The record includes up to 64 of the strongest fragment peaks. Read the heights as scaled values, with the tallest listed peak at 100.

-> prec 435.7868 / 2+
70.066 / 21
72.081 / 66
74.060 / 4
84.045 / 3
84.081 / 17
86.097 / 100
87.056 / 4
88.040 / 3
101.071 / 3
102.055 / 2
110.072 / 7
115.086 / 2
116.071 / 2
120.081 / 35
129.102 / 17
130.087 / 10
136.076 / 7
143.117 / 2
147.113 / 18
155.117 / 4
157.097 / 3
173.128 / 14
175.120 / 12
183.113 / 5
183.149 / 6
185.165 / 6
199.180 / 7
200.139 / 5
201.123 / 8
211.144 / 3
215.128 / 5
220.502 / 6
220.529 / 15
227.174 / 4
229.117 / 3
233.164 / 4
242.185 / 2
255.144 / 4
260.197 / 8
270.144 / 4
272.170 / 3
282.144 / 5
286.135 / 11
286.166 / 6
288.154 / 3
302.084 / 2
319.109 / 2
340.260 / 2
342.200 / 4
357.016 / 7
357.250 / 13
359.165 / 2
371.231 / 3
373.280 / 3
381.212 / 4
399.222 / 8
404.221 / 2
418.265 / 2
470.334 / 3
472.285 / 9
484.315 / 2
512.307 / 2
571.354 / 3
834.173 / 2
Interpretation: LSSILPIK (0.80)
Observed mass: 869.559 Da
Assignments: {"Imm-P": 70.066, "Imm-K-NH3": 84.081, "Imm-L/I": 86.097, "y1-H2O": 129.102, "y1-NH3": 130.087, "y1": 147.113, "a2": 173.128, "b2-H2O": 183.113, "b2": 201.123, "y2-H2O": 242.185, "y2": 260.197, "b3-H2O": 270.144, "b3": 288.154, "y3": 357.250, "y4": 470.334}

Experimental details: The sample originates from Plasmodium falciparum 3D7. Digest: trypsin. The peptide ions were fragmented by HCD; the mass spectrometer was Q Exactive HF.